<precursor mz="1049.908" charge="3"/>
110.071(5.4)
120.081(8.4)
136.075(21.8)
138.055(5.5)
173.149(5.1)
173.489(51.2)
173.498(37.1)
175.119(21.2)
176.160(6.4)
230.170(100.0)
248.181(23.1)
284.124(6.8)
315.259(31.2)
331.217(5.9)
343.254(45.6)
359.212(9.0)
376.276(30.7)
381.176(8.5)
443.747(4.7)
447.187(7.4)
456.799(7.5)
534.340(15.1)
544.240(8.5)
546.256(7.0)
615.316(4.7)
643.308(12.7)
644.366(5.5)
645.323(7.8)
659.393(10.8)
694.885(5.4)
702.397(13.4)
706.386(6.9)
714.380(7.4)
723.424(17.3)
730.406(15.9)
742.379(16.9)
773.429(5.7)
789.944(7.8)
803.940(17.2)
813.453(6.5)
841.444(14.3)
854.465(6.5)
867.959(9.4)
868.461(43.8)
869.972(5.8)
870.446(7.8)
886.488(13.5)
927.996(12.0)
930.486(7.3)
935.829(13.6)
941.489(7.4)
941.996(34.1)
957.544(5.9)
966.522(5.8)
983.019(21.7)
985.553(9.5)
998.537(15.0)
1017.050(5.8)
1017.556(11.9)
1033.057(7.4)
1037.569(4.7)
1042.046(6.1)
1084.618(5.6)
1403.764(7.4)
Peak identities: F immonium at 120.081, Y immonium at 136.075, y1 at 175.119, whole tag at 230.170, PGE internal at 284.124, a1 at 315.259, b1 at 343.254, PPGE internal at 381.176, PGEY internal at 447.187, y4 at 534.340, PPGEY internal at 544.240, PGEYV internal at 546.256, PPGEYV internal at 643.308, PGEYVV internal at 645.323, y10^2 at 702.397, y6 at 706.386, b5 at 723.424, PNK[TMT6plex]EGD internal at 870.446, b6 at 886.488, y23^3 at 935.829, y15^2 at 983.019, b7 at 985.553, b8 at 1084.618
Proposed peptide: [TMT6plex]-LPPGEYVVVPSTFEPNK[TMT6plex]EGDFVLR (prob. 0.90)
Formula: C141[13C]8H229N31[15N]2O41
Calculated monoisotopic mass: 3146.7058 Da
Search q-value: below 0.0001
Neutral mass: 3146.702 Da
Order not shown by the fragments: P2-E5, P10-E14, P15-E18, G19-D20, F21-L23

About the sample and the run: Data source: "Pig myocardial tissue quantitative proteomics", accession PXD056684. The biological source of the sample is Sus scrofa domesticus. Sample details: strain: Large White; material: myocardial tissue. The proteins underwent trypsin digestion. Precursors were fragmented using HCD; instrument: Orbitrap Fusion.